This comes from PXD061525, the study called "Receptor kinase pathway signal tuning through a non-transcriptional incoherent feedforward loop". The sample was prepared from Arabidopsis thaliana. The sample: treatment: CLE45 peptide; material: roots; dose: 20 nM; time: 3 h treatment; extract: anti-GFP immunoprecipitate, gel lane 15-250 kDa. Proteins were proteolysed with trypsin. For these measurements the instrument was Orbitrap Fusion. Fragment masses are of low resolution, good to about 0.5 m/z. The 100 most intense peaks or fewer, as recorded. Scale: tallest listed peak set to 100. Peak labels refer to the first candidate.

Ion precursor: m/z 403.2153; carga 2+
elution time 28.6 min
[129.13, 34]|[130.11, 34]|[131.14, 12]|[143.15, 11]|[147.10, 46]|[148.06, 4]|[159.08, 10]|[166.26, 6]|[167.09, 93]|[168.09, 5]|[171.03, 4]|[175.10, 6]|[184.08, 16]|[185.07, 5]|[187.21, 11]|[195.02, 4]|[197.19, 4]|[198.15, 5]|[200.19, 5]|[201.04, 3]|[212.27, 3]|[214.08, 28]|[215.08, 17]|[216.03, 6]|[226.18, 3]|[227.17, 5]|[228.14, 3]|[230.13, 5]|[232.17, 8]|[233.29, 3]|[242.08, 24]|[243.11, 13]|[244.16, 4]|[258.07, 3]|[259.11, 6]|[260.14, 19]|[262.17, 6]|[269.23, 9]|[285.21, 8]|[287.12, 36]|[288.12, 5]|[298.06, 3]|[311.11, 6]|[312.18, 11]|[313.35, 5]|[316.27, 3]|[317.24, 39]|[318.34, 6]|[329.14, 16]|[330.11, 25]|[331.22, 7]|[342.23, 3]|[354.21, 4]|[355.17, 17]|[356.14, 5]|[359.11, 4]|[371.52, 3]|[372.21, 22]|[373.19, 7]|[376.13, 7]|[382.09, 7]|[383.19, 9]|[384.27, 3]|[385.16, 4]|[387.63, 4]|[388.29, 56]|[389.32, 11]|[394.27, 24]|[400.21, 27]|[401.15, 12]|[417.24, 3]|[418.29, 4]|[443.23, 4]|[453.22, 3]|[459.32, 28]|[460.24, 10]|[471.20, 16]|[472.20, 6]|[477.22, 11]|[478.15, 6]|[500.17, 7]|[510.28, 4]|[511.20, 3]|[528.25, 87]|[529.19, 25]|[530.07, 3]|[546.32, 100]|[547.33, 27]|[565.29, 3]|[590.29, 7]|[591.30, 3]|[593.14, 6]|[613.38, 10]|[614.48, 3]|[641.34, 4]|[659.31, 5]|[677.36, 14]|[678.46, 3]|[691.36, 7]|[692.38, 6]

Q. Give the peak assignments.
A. 147.10 -> y(1) +K; 317.24 -> y(3) +GI; 388.29 -> y(4) +A; 459.32 -> y(5) +A; 546.32 -> y(6) +S; 677.36 -> y(7) +M; 418.29 -> b(4); 129.13 -> y(1)-H2O; 130.11 -> y(1)-NH3; 242.08 -> b(2)-H2O; 329.14 -> b(3)-H2O; 330.11 -> b(3)-NH3; 400.21 -> b(4)-H2O; 471.20 -> b(5)-H2O; 528.25 -> b(6)-H2O; 641.34 -> b(7)-H2O; 232.17 -> a(2); 260.14 -> b(2) or y(2); 394.27 -> parent-H2O^2; 389.32 -> y(4) M+1; 460.24 -> y(5) M+1; 547.33 -> y(6) M+1; 678.46 -> y(7) M+1

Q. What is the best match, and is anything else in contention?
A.
1. QMSAAGIK (almost certain)

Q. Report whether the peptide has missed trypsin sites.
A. Count: 0.